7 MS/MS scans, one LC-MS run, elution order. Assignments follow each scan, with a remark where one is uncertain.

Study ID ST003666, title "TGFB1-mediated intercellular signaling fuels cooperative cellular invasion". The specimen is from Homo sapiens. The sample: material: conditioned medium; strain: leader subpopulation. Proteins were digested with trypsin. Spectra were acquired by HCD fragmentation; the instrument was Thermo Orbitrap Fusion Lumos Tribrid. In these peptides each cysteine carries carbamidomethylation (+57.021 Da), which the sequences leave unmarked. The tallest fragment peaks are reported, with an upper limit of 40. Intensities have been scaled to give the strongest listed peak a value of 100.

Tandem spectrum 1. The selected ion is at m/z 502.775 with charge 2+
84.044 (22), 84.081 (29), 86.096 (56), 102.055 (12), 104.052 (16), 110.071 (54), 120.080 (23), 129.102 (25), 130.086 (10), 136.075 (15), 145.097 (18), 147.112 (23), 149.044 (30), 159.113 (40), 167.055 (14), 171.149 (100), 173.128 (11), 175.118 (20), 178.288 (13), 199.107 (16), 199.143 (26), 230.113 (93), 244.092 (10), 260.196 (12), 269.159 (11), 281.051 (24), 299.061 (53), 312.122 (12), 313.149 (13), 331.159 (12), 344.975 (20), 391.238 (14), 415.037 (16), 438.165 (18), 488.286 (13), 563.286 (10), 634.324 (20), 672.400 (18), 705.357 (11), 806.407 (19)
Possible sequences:
1. VVTAAGDMLK - 99%
Ions assigned:
mz,ion
147.112,y1
260.196,y2
391.238,y3
563.286,y5
634.324,y6
705.357,y7
806.407,y8
199.143,b2
129.102,y1-H2O
130.086,y1-NH3
171.149,a2
244.092,AGD internal
84.081,imm K-NH3
86.096,imm L/I
104.052,imm M

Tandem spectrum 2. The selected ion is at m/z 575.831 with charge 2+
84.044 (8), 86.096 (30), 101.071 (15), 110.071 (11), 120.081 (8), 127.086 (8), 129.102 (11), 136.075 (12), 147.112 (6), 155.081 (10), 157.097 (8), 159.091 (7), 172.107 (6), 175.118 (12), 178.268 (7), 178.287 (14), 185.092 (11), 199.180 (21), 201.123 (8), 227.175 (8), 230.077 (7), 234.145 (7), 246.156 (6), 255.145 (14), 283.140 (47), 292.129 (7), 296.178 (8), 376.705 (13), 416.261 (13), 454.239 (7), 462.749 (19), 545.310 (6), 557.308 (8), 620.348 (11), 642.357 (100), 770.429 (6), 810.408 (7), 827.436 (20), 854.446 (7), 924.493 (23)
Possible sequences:
1. LLPGQPEAVAR - 99%
Ions assigned:
mz,ion
175.118,y1
246.156,y2
416.261,y4
545.310,y5
642.357,y6
827.436,y8
924.493,y9
462.749,y9++
227.175,b2
376.705,y7-H2O++
810.408,y8-NH3
454.239,y9-NH3++
199.180,a2
127.086,PG-CO internal
155.081,PG internal
283.140,PGQ internal
84.044,imm E-H2O
86.096,imm L/I
101.071,imm Q

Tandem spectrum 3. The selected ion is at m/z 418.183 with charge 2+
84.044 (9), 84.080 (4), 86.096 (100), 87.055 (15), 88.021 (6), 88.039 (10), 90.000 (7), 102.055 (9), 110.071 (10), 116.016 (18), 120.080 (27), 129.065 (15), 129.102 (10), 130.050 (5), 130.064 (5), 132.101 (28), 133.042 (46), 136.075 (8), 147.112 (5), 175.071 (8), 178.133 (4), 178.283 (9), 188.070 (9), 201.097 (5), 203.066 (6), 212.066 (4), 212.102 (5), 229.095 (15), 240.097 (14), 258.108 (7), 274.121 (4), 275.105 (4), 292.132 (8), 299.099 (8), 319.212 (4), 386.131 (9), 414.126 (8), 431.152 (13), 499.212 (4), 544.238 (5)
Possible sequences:
1. DSNNLCL - 95%
Ions assigned:
mz,ion
132.101,y1
292.132,y2
203.066,b2
431.152,b4
544.238,b5
274.121,y2-H2O
299.099,b3-H2O
414.126,b4-NH3
88.039,a1
175.071,a2
86.096,imm L/I
87.055,imm N
133.042,imm C(cam)

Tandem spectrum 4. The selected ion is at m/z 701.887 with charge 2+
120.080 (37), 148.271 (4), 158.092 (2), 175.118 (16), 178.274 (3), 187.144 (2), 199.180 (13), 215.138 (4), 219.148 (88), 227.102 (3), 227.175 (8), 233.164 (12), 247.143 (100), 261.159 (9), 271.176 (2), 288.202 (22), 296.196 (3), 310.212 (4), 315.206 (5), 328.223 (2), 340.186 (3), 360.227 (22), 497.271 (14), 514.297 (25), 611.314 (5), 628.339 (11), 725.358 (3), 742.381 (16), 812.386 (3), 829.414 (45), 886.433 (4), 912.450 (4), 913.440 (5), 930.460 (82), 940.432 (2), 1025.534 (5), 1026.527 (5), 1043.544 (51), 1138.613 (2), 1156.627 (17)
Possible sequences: none found

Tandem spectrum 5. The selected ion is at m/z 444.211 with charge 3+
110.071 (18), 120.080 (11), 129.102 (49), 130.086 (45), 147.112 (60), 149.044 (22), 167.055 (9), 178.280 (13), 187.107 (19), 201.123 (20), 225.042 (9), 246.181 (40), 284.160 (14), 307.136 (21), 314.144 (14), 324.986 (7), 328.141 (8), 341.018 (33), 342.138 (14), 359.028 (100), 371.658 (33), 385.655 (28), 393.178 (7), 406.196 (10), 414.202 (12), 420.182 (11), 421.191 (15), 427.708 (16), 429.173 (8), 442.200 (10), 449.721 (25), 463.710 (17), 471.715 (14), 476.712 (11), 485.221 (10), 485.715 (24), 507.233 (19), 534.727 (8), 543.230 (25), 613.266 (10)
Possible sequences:
1. DLQFVEVTDVK plus a calcium ion in place of two protons (+37.947 Da), site not determined - 40%
2. another sequence or form - 60%
Ions assigned:
mz,ion
147.112,y1
246.181,y2
129.102,y1-H2O
130.086,y1-NH3
120.080,imm F

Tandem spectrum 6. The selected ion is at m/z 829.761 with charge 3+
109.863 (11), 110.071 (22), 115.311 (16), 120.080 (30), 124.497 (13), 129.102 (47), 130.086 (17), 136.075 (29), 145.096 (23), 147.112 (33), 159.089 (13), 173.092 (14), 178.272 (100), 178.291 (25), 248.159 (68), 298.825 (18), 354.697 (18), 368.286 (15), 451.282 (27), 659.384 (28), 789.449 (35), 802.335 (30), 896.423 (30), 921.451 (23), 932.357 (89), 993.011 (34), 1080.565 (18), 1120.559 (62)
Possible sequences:
1. TATESFASDPILYRPVAVALDTK with a sodium ion in place of a proton (+21.982 Da) (unlocalised) - 40%
2. another sequence or form - 60%
Ions assigned:
mz,ion
147.112,y1
248.159,y2
173.092,b2
932.357,b9
921.451,b17++
1120.559,b21++
129.102,y1-H2O
130.086,y1-NH3
145.096,a2
120.080,imm F
136.075,imm Y

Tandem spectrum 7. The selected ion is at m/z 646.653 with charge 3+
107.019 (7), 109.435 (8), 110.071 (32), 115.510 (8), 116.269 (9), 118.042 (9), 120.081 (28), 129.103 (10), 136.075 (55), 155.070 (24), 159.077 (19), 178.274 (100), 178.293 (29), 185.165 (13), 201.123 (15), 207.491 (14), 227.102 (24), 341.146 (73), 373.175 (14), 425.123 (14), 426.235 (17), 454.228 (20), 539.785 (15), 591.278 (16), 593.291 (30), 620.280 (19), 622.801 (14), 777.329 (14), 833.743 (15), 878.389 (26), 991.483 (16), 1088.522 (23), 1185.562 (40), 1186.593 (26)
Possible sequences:
1. DAIPENLPPLTADFAED[Dehydrated]K - 35%
2. DAIPENLPPLTADFAE[Dehydrated]DK - 5%
3. another sequence or form - 60%
The doubt is over which residue is modified.
Ions assigned, taking the likeliest candidate:
mz,ion
373.175,y3
591.278,y5
777.329,y7
878.389,y8
991.483,y9
1088.522,y10
1185.562,y11
593.291,y11++
129.103,y1-H2O
227.102,y2-NH3
159.077,a2
341.146,PEN internal
454.228,IPEN internal
120.081,imm F